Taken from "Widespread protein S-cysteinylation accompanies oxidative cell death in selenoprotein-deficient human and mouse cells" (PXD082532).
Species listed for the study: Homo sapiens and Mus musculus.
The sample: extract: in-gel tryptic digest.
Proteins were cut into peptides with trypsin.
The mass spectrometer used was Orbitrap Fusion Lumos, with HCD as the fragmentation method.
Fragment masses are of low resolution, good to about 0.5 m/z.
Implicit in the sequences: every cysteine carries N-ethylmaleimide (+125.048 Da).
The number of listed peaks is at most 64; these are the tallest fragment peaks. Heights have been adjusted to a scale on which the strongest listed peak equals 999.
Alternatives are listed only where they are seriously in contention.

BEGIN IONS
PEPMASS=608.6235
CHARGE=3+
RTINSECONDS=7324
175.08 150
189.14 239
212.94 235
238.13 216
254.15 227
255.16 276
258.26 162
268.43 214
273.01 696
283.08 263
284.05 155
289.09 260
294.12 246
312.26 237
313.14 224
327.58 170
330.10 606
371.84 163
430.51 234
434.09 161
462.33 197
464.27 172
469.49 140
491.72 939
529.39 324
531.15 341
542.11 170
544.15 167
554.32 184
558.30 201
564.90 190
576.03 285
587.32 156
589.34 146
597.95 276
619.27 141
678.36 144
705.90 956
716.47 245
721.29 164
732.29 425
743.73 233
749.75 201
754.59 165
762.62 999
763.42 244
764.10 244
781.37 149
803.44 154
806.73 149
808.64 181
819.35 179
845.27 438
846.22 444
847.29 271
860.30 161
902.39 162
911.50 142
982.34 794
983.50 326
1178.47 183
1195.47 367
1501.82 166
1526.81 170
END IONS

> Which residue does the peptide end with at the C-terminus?
Arginine, written R.

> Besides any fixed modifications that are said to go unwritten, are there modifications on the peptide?
No.

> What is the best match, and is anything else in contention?
NWLSELVHLTCCR
Probability correct: 0.99

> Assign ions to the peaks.
175.08,y1
732.29,y4
845.27,y5
982.34,y6
491.72,y6++
597.95,y8++
705.90,y10++
762.62,y11++
283.08,b2-H2O
273.01,a2
983.50,y6 13C

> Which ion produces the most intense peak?
m/z 762.62 is assigned as y11++, that is, the last 11 residues (LSELVHLTCCR), charge 2+.

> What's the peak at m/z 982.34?
That peak, m/z 982.34, is y6: the last 6 residues (HLTCCR), charge 1+.

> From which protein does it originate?
Glycerol-3-phosphate acyltransferase 3 (GPAT3, Q53EU6, Homo sapiens), residues 188 to 200; it is shared, with other genes numbering 1.

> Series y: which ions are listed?
y1, y4, y5, y6, y8, y10 and y11.